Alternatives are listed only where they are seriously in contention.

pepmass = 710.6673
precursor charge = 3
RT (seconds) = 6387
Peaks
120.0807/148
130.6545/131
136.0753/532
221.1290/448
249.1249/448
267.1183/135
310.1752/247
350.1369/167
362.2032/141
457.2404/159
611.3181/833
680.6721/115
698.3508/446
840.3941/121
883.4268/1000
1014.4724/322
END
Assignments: 120.08 = imm F; 136.08 = imm Y; 221.13 = a2; 249.12 = b2; 310.18 = y2; 350.14 = internal-FSD; 362.20 = b3; 457.24 = y3; 611.32 = y5; 698.35 = y6; 883.43 = y8; 1014.47 = y9
Sequences that fit:
* TFIFSDLEYMGQSPGFYK: probable
Modified residues: none
Precursor mass error: -0.7 ppm
Explained intensity: 91%
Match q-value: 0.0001
Protein: Tryptophan--tRNA ligase, cytoplasmic (Wars1, Q6P7B0)
Protein positions: 236-253
Organism: Rattus norvegicus
Observed mass: 2128.980 Da
Stretches of unproven order: T1-F2, F4-Y9, G11-Q12, P14-G15, Y17-K18

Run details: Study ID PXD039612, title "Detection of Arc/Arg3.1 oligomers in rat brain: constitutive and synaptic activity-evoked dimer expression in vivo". Biological source: Rattus norvegicus. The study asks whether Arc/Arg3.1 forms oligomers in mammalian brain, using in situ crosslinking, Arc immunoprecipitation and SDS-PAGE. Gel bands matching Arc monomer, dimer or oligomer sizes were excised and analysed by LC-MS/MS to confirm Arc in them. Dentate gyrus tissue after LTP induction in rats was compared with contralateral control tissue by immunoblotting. Protein digestion was performed with trypsin. These are HCD spectra acquired on Orbitrap Exploris 480.